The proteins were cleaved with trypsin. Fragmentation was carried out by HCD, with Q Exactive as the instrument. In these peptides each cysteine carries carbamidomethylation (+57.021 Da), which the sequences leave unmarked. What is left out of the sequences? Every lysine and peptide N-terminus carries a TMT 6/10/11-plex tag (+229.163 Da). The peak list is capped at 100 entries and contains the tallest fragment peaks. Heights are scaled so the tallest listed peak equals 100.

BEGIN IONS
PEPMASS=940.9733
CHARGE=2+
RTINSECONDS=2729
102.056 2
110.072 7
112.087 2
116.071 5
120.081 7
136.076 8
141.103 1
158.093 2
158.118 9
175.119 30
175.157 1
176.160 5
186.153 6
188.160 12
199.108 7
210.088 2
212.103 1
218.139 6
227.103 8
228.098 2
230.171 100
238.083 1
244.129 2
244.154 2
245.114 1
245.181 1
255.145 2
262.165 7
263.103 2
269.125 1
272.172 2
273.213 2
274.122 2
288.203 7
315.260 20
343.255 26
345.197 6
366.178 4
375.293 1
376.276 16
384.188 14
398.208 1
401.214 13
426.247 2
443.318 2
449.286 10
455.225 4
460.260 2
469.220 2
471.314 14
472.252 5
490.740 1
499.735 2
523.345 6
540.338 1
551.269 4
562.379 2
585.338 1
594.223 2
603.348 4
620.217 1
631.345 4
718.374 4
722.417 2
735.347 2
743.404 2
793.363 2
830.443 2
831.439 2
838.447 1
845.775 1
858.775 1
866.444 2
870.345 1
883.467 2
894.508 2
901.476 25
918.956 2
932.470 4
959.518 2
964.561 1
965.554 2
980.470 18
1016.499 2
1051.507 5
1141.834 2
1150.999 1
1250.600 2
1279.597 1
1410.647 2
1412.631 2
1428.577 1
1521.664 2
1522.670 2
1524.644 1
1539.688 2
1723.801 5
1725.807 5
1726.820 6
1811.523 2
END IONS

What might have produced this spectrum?
IQCSFDASGTLAPER
Conf.: high, 99%
Close rivals: none found

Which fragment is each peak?
y1 at 175.12 | y3 at 401.21 | y4 at 472.25 | y5 at 585.34 | y7 at 743.40 | y8 at 830.44 | y9 at 901.48 | y10 at 1016.50 | y12 at 1250.60 | y13 at 1410.65 | b1 at 343.26 | b2 at 471.31 | b3 at 631.35 | b4 at 718.37 | b6 at 980.47 | b7 at 1051.51 | y1-NH3 at 158.09 | y3-NH3 at 384.19 | y4-NH3 at 455.23 | y9-H2O at 883.47 | y14-NH3 at 1521.66 | b10-NH3 at 1279.60 | a1 at 315.26 | a2 at 443.32 | a3 at 603.35 | p-NH3++ at 932.47 | E immonium at 102.06 | R-NH3 immonium at 112.09 | F immonium at 120.08 | whole tag at 230.17 | y8 iso1 at 831.44 | y14-NH3 iso1 at 1522.67

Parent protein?
Olfactomedin-like protein 3 (Olfml3, Q8BK62), residues 345 to 359.

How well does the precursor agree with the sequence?
Compared with the calculated m/z (940.9723), the error amounts to +1.0 ppm.

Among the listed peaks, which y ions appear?
y1, y3, y4, y5, y7, y8, y9, y10, y12 and y13.